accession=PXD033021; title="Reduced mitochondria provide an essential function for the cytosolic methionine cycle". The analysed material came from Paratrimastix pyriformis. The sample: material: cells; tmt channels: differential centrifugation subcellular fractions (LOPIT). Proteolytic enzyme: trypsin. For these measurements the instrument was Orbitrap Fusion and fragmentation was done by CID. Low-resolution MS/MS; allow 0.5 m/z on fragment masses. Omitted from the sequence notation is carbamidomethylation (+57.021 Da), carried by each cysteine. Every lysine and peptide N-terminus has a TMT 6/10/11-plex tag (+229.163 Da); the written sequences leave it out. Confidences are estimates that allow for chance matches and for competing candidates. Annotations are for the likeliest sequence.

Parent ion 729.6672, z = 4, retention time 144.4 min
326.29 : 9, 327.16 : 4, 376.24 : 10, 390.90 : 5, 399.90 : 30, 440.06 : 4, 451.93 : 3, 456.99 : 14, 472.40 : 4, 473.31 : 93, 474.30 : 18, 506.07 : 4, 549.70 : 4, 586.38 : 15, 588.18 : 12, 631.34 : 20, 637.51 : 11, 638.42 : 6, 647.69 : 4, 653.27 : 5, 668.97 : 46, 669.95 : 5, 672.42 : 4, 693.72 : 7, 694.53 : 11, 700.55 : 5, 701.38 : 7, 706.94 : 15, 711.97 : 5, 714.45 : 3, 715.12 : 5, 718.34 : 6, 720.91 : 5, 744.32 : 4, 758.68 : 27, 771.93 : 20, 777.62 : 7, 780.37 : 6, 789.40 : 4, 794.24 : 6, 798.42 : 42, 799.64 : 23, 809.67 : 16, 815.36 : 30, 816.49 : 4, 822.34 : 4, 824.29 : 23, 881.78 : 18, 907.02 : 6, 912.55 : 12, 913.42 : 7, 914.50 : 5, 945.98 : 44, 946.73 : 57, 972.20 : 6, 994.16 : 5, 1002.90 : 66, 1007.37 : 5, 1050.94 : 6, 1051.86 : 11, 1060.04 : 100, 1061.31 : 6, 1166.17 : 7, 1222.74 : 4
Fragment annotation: 376.24 y(1)+ +K, 473.31 y(2)+ +P, 586.38 y(3)+ +L, 701.38 y(4)+ +D, 798.42 y(5)+ +P, 399.90 y(5)++, 912.55 y(6)+ +N, 456.99 y(6)++, 588.18 b(6)++, 637.51 b(7)++ +V, 758.68 b(9)++ +LE, 824.29 b(10)++ +M, 881.78 b(11)++ +D, 945.98 b(12)++ +E, 1002.90 b(13)++ +I, 1060.04 b(14)++ +N, 474.30 y(2)+ iso1, 913.42 y(6)+ iso1
Candidate: KVPYDIVLEMDEINPDLPK
Assignment confidence: 99%
Chemical formula: C125[13C]12H222N25[15N]3O38S; Monoisotopic mass: 2914.6334 Da; Bond coverage: 12 of 18; Protein: NAD(P) transhydrogenase, mitochondrial (PAPYR_8461, B0F474); Observed mass: 2914.640 Da; Order not shown by the fragments: K1-I6, L8-E9